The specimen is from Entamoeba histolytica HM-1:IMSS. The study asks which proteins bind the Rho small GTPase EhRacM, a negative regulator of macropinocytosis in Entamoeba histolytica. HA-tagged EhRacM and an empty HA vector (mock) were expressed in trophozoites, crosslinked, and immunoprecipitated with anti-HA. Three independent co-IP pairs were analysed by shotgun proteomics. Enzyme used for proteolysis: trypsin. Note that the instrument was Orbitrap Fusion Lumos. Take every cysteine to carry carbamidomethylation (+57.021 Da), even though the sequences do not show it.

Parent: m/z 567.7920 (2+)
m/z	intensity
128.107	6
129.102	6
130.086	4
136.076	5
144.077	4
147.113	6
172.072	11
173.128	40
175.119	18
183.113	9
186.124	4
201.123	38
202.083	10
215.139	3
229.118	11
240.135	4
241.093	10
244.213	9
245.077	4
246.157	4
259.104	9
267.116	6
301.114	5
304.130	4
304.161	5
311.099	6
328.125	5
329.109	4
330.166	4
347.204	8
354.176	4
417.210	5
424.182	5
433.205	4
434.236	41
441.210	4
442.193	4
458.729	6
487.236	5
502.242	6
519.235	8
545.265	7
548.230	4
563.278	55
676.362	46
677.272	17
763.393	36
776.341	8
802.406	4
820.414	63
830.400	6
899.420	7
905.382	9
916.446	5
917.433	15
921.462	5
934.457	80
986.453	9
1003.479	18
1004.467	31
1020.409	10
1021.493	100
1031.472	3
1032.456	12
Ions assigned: 175.119 y_1 +R, 246.157 y_2 +A, 347.204 y_3 +T, 434.236 y_4 +S, 563.278 y_5 +E, 676.362 y_6 +L, 763.393 y_7 +S, 820.414 y_8 +G, 934.457 y_9 +N, 1021.493 y_10 +S, 201.123 b_2 +IS, 417.210 y_4-NH3, 545.265 y_5-H2O, 802.406 y_8-H2O, 916.446 y_9-H2O, 917.433 y_9-NH3, 458.729 y_9-H2O(2+), 1003.479 y_10-H2O, 1004.467 y_10-NH3, 502.242 y_10-H2O(2+), 183.113 b_2-H2O, 354.176 b_4-H2O, 441.210 b_5-H2O, 442.193 b_5-NH3, 173.128 a_2, 144.077 int NG-CO, 172.072 int NG, 202.083 int SN, 241.093 int SNG-H2O, 259.104 int SNG, 330.166 int SLE
Assignment: ISNGSLESTAR (0.99)
Molecular formula: C45H79N15O19
Calculated monoisotopic mass: 1133.5677 Da
Mass error: +1.6 ppm
Matched intensity: 77%
Bond coverage: 10 of 10
Likely interfering peptide: LDEVEDEER [z=2] - 229.118 b_2, 304.161 y_2, 433.205 y_3, 548.230 y_4, 677.272 y_5, 776.341 y_6, 905.382 y_7, 1020.409 y_8